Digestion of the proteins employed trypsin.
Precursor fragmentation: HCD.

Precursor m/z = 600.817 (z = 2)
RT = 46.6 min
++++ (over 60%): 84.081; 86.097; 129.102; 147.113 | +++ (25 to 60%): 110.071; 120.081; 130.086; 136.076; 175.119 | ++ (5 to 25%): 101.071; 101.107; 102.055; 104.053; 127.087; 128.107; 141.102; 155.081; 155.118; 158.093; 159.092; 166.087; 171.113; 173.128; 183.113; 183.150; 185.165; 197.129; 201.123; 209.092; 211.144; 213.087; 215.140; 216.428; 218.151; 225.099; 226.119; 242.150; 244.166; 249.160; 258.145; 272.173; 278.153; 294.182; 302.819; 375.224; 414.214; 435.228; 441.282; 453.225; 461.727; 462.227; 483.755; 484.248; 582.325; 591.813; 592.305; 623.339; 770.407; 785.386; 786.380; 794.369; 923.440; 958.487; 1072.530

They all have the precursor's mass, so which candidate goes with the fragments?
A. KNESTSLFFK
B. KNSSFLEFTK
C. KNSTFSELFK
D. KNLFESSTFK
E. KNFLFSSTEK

C fits best.

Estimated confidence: 99%
Annotation:
imm. K-17: 84.081
imm. L/I: 86.097
a1: 101.107
imm. E: 102.055
imm. F: 120.081
y1-18: 129.102
y1-17: 130.086
y1: 147.113
b2-17: 226.119
y2: 294.182
prec-18^2: 591.813
prec-17^2: 592.305
y5: 623.339
y6: 770.407
b7: 794.369
y8: 958.487
y9: 1072.530